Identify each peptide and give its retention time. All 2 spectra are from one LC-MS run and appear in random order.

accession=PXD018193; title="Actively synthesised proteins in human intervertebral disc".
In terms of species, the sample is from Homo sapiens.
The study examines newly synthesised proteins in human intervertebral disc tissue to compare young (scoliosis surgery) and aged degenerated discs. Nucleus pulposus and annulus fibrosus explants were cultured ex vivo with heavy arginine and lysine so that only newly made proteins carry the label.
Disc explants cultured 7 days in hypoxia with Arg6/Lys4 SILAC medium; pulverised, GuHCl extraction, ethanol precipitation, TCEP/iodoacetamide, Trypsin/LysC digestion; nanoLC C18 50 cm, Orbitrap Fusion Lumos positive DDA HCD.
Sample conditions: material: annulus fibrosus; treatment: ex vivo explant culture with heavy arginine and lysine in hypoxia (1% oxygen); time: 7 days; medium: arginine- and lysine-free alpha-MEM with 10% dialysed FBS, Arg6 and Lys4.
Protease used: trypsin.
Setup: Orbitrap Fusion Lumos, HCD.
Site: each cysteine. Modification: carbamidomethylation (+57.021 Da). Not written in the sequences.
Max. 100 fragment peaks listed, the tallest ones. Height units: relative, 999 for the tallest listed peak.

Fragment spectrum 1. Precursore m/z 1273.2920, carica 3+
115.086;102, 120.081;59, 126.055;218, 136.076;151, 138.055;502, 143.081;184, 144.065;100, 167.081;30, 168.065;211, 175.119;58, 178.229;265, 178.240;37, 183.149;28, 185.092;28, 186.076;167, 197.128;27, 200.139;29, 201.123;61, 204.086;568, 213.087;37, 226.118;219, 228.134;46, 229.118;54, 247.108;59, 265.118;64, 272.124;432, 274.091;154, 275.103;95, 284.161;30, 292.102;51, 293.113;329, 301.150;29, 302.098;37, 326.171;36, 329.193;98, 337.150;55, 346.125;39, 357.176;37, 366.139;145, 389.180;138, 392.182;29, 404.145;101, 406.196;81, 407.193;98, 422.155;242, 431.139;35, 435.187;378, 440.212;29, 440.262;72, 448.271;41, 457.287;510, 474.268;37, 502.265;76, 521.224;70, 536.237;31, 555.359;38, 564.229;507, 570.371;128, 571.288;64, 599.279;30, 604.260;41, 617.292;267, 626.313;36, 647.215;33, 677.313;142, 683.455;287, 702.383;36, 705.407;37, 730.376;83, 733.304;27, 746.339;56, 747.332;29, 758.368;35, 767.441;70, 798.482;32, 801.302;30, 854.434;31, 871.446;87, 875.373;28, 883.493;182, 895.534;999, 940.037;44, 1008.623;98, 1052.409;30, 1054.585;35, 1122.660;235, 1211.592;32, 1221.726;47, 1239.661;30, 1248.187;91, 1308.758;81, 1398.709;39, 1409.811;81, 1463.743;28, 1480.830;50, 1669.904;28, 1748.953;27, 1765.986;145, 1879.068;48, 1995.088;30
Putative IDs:
  [+43.0058]-VEYELSEEGDEPQYLDLPSTATSVNIPDLLPGRK [0.90]
Matched peaks:
y4: 457.287
y5 +L: 570.371
y6 +L: 683.455
y7 +D: 798.482
y8 +P: 895.534
y8^2: 448.271
y9 +I: 1008.623
y10 +N: 1122.660
y11 +V: 1221.726
y12 +S: 1308.758
y13 +T: 1409.811
y13^2: 705.407
y17: 1765.986
y17^2: 883.493
y18 +L: 1879.068
y18^2: 940.037
y23^2: 1248.187
y26^2 +GDE: 1398.709
b1 +[+43.0058]-V: 143.081
b2 +E: 272.124
b3 +Y: 435.187
b4 +E: 564.229
b5 +L: 677.313
y4-NH3: 440.262
y17-NH3: 1748.953
y23-NH3^2: 1239.661
b6-H2O: 746.339
b7-H2O: 875.373
a1: 115.086
a3: 407.193
a4: 536.237
int(PS-H2O): 167.081
int(PS): 185.092
int(NI-CO): 200.139
int(LS): 201.123
int(PD): 213.087
int(PQ): 226.118
int(NI): 228.134
int(LD): 229.118
int(EY-CO): 265.118
int(EY-H2O): 275.103
int(EY): 293.113
int(SVN): 301.150
int(EGD): 302.098
int(DLP): 326.171
int(SEE): 346.125
int(PSTA): 357.176
int(PQY): 389.180
int(YLD): 392.182
int(EYE-H2O): 404.145
int(YEL): 406.196
int(EYE): 422.155
int(EEGD): 431.139
int(NIPD): 440.212
int(PQYL): 502.265
int(PQYLD): 617.292
int(PQYLDL): 730.376
Imm-Y: 136.076
RT: 146.5 min

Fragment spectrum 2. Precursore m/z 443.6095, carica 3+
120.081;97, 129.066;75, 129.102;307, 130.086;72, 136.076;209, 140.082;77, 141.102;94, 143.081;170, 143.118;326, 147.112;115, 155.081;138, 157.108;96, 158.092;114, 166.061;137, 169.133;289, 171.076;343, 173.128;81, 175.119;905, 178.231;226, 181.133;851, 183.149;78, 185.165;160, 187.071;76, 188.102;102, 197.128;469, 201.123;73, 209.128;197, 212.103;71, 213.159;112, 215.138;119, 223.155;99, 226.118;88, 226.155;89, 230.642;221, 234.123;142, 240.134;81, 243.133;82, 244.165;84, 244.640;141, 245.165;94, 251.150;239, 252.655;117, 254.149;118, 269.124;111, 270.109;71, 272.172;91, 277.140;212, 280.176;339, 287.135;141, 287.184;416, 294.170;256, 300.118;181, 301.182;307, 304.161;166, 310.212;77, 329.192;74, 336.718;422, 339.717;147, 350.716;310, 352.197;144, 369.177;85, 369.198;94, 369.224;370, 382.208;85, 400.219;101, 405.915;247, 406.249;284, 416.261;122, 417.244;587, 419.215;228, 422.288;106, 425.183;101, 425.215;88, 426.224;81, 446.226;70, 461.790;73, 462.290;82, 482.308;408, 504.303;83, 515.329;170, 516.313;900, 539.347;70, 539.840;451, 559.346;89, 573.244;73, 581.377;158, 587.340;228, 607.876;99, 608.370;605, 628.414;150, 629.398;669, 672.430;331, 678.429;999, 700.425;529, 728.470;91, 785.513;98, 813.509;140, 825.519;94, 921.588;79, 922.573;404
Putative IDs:
  LHRPPVIVLQ[+0.9840]R [0.99]
Matched peaks:
y1 +R: 175.119
y2 +Q[+0.9840]: 304.161
y3 +L: 417.244
y3^2: 209.128
y4 +V: 516.313
y5 +I: 629.398
y6 +V: 728.470
y7 +P: 825.519
y8 +P: 922.573
y8^2: 461.790
y9^2 +R: 539.840
y10^2 +H: 608.370
y10^3: 405.915
b2 +LH: 251.150
b4 +RP: 504.303
b4^2: 252.655
b5^2 +P: 301.182
b6 +V: 700.425
b6^2: 350.716
b7 +I: 813.509
y1-H2O: 157.108
y1-NH3: 158.092
y2-NH3: 287.135
y3-NH3: 400.219
a2: 223.155
a6: 672.430
a7: 785.513
int(PVI): 310.212
y10^3 M+1: 406.249
y8^2 M+1: 462.290
RT: 30.6 min